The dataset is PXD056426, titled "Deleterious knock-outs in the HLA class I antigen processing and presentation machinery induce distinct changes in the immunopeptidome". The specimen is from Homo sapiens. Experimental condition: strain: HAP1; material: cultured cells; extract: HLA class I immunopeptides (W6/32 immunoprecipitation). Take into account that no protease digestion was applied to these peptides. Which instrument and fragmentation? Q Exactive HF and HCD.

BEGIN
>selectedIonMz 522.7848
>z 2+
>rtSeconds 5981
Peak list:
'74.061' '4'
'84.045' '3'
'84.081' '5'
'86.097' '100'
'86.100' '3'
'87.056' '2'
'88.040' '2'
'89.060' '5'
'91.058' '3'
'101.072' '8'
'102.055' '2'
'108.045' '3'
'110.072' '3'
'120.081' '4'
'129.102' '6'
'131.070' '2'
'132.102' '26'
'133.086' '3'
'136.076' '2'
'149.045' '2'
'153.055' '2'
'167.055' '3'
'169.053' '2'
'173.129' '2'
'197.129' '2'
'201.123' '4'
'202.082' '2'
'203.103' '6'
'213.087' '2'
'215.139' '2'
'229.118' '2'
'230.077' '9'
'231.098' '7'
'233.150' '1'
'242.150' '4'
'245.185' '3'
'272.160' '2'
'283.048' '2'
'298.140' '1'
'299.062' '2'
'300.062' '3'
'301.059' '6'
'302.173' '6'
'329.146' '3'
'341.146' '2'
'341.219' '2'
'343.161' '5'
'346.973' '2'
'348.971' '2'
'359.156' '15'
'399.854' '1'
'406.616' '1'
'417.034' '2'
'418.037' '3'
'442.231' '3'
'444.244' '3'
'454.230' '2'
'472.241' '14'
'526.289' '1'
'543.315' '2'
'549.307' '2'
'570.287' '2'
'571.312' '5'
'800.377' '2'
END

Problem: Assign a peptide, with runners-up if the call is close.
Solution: TEQLVNDIL (prob. 99%)

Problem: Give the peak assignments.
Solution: Imm-L/I 86.097 | y1+ 132.102 | b3+ 359.156 | b4+ 472.241 | int ND 230.077 | Imm-Q 101.072 | b2+ 231.098 | a2+ 203.103 | b5+ 571.312 | int NDI 343.161 | a1+ 74.061 | int QL 242.150 | int DI-CO 201.123 | Imm-E-H2O 84.045 | a4+ 444.244 | int LVND 442.231 | int VND 329.146 | y2+ 245.185 | Imm-N 87.056 | int DI 229.118 | Imm-D 88.040 | a5+ 543.315 | b7+ 800.377 | b4-H2O+ 454.230 | int QLV 341.219 | b2-H2O+ 213.087 | b3-H2O+ 341.146 | Imm-E 102.055 | int ND-CO 202.082

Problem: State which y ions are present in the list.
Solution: y1 and y2.